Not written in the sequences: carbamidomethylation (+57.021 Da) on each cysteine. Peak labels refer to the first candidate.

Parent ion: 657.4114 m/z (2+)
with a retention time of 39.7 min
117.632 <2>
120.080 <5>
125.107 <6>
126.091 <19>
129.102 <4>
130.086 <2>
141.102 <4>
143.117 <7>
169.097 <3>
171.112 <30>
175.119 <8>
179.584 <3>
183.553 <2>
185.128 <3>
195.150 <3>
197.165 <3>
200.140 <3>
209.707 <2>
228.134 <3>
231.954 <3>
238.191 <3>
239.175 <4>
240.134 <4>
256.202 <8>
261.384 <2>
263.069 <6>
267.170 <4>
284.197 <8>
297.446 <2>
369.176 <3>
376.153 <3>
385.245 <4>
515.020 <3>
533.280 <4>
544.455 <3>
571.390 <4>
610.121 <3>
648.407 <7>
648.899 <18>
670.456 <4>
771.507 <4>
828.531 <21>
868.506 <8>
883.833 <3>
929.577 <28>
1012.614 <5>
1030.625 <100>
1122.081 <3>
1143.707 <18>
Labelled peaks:
y1+ +R: 175.12
y5+: 571.39
y6+ +V: 670.46
y7+ +T: 771.51
y8+ +G: 828.53
y9+ +T: 929.58
y10+ +T: 1030.63
y11+ +I: 1143.71
b1+ +(ac)-K: 171.11
b2+ +I: 284.20
b3+ +T: 385.25
y10-H2O+: 1012.61
b2-NH3+: 267.17
a1+: 143.12
a2+: 256.20
precursor-H2O++: 648.41
precursor-NH3++: 648.90
Top hit: (ac)-KITTGTVLGIIR
Probability correct: 85%
Alternative assignments: n/a
Explained intensity: 69%
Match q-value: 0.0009
Source protein: Secretion system C-terminal sorting domain-containing protein (Fjoh_2150, A5FHZ4)
Organism: Flavobacterium johnsoniae

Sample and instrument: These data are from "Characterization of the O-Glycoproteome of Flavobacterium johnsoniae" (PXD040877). The sample was prepared from Flavobacterium johnsoniae UW101. The peptides result from digestion with trypsin. Instrument: Orbitrap Fusion Lumos.